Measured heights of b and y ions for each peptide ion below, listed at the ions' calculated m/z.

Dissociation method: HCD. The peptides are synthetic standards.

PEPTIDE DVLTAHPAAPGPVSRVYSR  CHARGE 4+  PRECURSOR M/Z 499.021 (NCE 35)
[175.119,52] = y(1)
[215.103,112] = b(2)
[262.151,5] = y(2)
[321.851,3] = y(8) 3+
[328.187,6] = b(3)
[373.209,23] = y(10) 3+
[429.234,4] = b(4)
[452.918,42] = y(13) 3+
[482.272,18] = y(8) 2+
[498.604,127] = y(14) 3+
[510.783,27] = y(9) 2+
[522.283,23] = y(15) 3+
[524.283,7] = y(4)
[555.966,68] = y(16) 3+
[559.309,144] = y(10) 2+
[593.660,272] = y(17) 3+
[594.828,59] = y(11) 2+
[630.346,87] = y(12) 2+
[678.873,999] = y(13) 2+
[680.384,67] = y(5)
[747.402,30] = y(14) 2+
[782.921,22] = y(15) 2+
[833.445,5] = y(16) 2+
[1117.611,3] = y(10)

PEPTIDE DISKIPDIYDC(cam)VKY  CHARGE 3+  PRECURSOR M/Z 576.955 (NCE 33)
[182.081,489] = y(1)
[229.118,539] = b(2)
[285.141,28] = y(4) 2+
[310.176,999] = y(2)
[316.150,95] = b(3)
[327.695,16] = b(6) 2+
[342.655,45] = y(5) 2+
[385.208,36] = b(7) 2+
[409.245,214] = y(3)
[424.186,221] = y(6) 2+
[441.750,8] = b(8) 2+
[444.245,289] = b(4)
[480.728,15] = y(7) 2+
[523.282,66] = b(9) 2+
[557.329,653] = b(5)
[569.275,370] = y(4)
[586.768,161] = y(9) 2+
[643.310,60] = y(10) 2+
[654.382,149] = b(6)
[684.302,645] = y(5)
[707.358,9] = y(11) 2+
[750.874,127] = y(12) 2+
[769.409,632] = b(7)
[847.365,530] = y(6)
[882.493,276] = b(8)
[960.450,95] = y(7)
[1045.556,8] = b(9)
[1075.476,46] = y(8)
[1172.529,175] = y(9)

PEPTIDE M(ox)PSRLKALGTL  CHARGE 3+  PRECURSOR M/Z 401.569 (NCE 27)
[132.102,999] = y(1)
[233.150,196] = y(2)
[244.618,7] = b(4) 2+
[245.095,53] = b(2)
[290.171,15] = y(3)
[332.127,9] = b(3)
[400.726,51] = b(7) 2+
[436.290,7] = y(8) 2+
[457.268,73] = b(8) 2+
[474.292,7] = y(5)
[479.806,67] = y(9) 2+
[485.779,157] = b(9) 2+
[488.229,39] = b(4)
[528.332,686] = y(10) 2+
[536.303,400] = b(10) 2+
[601.313,56] = b(5)
[729.408,33] = b(6)
[800.445,29] = b(7)
[913.529,8] = b(8)

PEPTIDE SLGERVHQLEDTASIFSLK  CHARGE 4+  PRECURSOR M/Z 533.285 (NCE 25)
[147.113,213] = y(1)
[201.123,304] = b(2)
[304.194,79] = y(5) 2+
[347.229,82] = y(3)
[347.710,105] = y(6) 2+
[455.897,96] = b(12) 3+
[494.297,998] = y(4)
[510.783,73] = b(9) 2+
[575.304,104] = b(10) 2+
[607.381,342] = y(5)
[632.818,671] = b(11) 2+
[683.341,999] = b(12) 2+
[694.413,999] = y(6)
[718.860,553] = b(13) 2+
[762.376,566] = b(14) 2+
[779.416,215] = b(7)

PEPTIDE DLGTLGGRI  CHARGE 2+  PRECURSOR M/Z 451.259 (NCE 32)
[132.102,8] = y(1)
[229.118,385] = b(2)
[258.169,30] = y(5) 2+
[286.140,138] = b(3)
[288.203,8] = y(2)
[308.692,3] = y(6) 2+
[345.224,57] = y(3)
[385.711,7] = b(8) 2+
[387.187,63] = b(4)
[402.246,815] = y(4)
[500.271,5] = b(5)
[515.330,459] = y(5)
[616.378,170] = y(6)
[673.399,999] = y(7)
[770.416,3] = b(8)
[786.483,1] = y(8)

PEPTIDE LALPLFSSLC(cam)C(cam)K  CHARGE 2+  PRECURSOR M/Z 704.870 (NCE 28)
[147.113,20] = y(1)
[185.128,353] = b(2)
[298.213,110] = b(3)
[307.143,34] = y(2)
[395.265,37] = b(4)
[451.199,6] = y(7) 2+
[467.174,68] = y(3)
[507.741,7] = y(8) 2+
[508.349,20] = b(5)
[556.267,999] = y(9) 2+
[580.258,46] = y(4)
[612.809,332] = y(10) 2+
[648.328,3] = y(11) 2+
[655.418,23] = b(6)
[667.290,70] = y(5)
[754.322,163] = y(6)
[829.482,3] = b(8)
[901.391,268] = y(7)
[942.566,3] = b(9)
[1014.475,92] = y(8)
[1111.527,739] = y(9)
[1224.612,40] = y(10)
[1295.649,13] = y(11)

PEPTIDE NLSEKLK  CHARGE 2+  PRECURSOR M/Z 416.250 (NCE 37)
[147.113,271] = y(1)
[228.134,151] = b(2)
[260.197,379] = y(2)
[315.166,38] = b(3)
[388.292,239] = y(3)
[517.334,124] = y(4)
[604.366,999] = y(5)
[717.451,125] = y(6)

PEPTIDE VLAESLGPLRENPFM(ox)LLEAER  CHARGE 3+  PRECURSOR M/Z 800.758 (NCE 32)
[175.119,194] = y(1)
[213.160,835] = b(2)
[284.197,247] = b(3)
[304.162,13] = y(2)
[375.199,181] = y(3)
[413.239,60] = b(4)
[500.271,63] = b(5)
[504.241,123] = y(4)
[561.287,66] = y(9) 2+
[613.356,18] = b(6)
[617.325,169] = y(5)
[640.354,18] = b(12) 2+
[730.409,206] = y(6)
[760.880,43] = y(12) 2+
[865.948,380] = y(14) 2+
[877.445,164] = y(7)
[894.459,999] = y(15) 2+
[951.001,325] = y(16) 2+
[994.517,600] = y(17) 2+
[1059.038,284] = y(18) 2+
[1094.557,794] = y(19) 2+
[1121.566,51] = y(9)
[1151.099,78] = y(20) 2+
[1279.700,90] = b(12)
[1364.651,16] = y(11)

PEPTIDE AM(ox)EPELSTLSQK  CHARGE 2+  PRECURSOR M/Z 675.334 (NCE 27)
[147.113,70] = y(1)
[219.080,508] = b(2)
[275.171,22] = y(2)
[348.122,507] = b(3)
[362.203,109] = y(3)
[475.287,53] = y(4)
[501.777,112] = y(9) 2+
[576.335,78] = y(5)
[663.367,225] = y(6)
[687.302,69] = b(6)
[774.334,21] = b(7)
[776.451,78] = y(7)
[905.494,31] = y(8)
[1002.547,999] = y(9)
[1131.589,385] = y(10)